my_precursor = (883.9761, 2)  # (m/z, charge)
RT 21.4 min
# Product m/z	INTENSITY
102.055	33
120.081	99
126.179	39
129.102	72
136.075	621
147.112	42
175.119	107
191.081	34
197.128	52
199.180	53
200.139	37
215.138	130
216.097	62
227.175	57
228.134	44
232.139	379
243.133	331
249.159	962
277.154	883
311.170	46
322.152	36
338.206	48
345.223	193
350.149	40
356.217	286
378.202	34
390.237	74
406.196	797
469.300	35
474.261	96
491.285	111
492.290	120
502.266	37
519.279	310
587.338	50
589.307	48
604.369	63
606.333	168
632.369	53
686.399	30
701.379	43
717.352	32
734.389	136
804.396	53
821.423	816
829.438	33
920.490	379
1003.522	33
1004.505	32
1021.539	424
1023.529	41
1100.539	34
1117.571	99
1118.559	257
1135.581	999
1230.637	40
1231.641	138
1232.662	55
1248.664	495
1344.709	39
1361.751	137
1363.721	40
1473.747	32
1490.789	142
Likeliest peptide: YLELLNTVSQNFIGR, 0.99
Modified residues: none
Molecular formula: C80H127N21O24
Mass error: +0.8 ppm
Backbone bonds with an ion: 13 of 14
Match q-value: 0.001
Protein match: Putative protein disulfide-isomerase DDB_G0275025 (DDB_G0275025, Q869Z0)
Residues: 313-327
Observed mass: 1765.938 Da
Labelled peaks:
102.055: immonium E
120.081: immonium F
136.075: immonium Y
175.119: y1
199.180: internal LL-CO
200.139: internal LN-CO
215.138: internal LE-CO
216.097: internal NT
227.175: internal LL
228.134: internal LN
232.139: y2
243.133: internal LE
249.159: a2
277.154: b2
338.206: internal LEL-H2O
345.223: y3
356.217: internal LEL
378.202: a3
406.196: b3
469.300: internal LELL
491.285: a4
492.290: y4
502.266: y9-H2O++
519.279: b4
589.307: y5-NH3
604.369: a5
606.333: y5
632.369: b5
734.389: y6
804.396: y7-NH3
821.423: y7
829.438: b7-H2O
920.490: y8
1003.522: y9-H2O
1004.505: y9-NH3
1021.539: y9
1117.571: y10-H2O
1118.559: y10-NH3
1135.581: y10
1231.641: y11-NH3
1248.664: y11
1361.751: y12
1490.789: y13

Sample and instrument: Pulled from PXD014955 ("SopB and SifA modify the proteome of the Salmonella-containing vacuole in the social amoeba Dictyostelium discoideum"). The study's record names Dictyostelium discoideum and Salmonella enterica subsp. enterica serovar Typhimurium str. 14028S. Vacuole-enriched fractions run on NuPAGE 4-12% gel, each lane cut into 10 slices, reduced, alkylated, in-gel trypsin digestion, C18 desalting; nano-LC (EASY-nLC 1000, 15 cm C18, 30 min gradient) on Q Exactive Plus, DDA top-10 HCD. Experimental condition: fraction: gel slice 6. Digestion was done with trypsin. Method used for fragmentation: HCD.